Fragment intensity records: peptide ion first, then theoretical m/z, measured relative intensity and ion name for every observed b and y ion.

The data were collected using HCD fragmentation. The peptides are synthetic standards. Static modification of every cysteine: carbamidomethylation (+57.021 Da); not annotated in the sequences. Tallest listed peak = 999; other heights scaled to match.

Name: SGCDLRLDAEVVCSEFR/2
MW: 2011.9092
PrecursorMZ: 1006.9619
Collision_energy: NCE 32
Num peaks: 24
175.119 844 y1+
305.091 66 b3+
322.187 990 y2+
420.118 223 b4+
451.230 65 y3+
533.202 94 b5+
538.262 86 y4+
608.785 92 b11++
689.304 163 b6+
698.293 128 y5+
740.864 75 y12++
797.406 999 y13++
802.388 95 b7+
896.429 170 y7+
917.415 831 b8+
988.452 69 b9+
1025.472 92 y8+
1096.509 615 y9+
1117.494 224 b10+
1211.536 262 y10+
1216.563 130 b11+
1315.631 91 b12+
1324.620 171 y11+
1475.662 77 b13+

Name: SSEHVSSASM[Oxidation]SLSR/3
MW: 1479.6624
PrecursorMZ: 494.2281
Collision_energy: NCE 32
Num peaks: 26
175.071 38 b2+
175.119 82 y1+
231.637 6 y4++
262.151 215 y2+
305.155 54 y5++
314.140 9 b6++
348.671 67 y6++
357.656 14 b7++
375.235 230 y3+
393.175 16 b8++
436.691 23 b9++
441.173 177 b4+
462.267 999 y4+
510.209 12 b10++
540.241 263 b5+
589.285 12 y11++
609.302 186 y5+
627.273 121 b6+
697.322 75 y13++
714.305 107 b7+
785.342 118 b8+
872.374 70 b9+
941.436 16 y9+
1019.410 5 b10+
1040.504 5 y10+
1106.442 6 b11+

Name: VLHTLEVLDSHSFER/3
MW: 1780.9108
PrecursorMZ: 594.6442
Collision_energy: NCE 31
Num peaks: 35
175.119 245 y1+
213.160 129 b2+
304.162 55 y2+
338.164 334 y5++
347.200 15 b6++
350.219 555 b3+
381.680 787 y6++
396.734 12 b7++
439.194 200 y7++
451.230 179 y3+
495.736 231 y8++
510.790 9 b9++
538.262 999 y4+
545.270 227 y9++
564.350 77 b5+
609.791 258 y10++
622.835 13 b11++
666.333 340 y11++
675.321 264 y5+
693.393 297 b6+
716.857 534 y12++
762.353 465 y6+
785.386 352 y13++
792.461 199 b7+
804.407 11 b14++
841.928 18 y14++
877.380 590 y7+
905.545 27 b8+
990.464 365 y8+
1020.572 66 b9+
1089.532 171 y9+
1107.604 27 b10+
1218.575 170 y10+
1331.659 89 y11+
1432.707 43 y12+

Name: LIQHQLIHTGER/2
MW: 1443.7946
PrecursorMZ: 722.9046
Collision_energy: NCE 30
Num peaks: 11
175.119 187 y1+
227.175 241 b2+
462.231 212 y4+
545.791 962 y9++
599.290 755 y5+
609.821 452 y10++
620.352 210 b5+
712.374 614 y6+
825.458 560 y7+
953.516 999 y8+
1090.575 682 y9+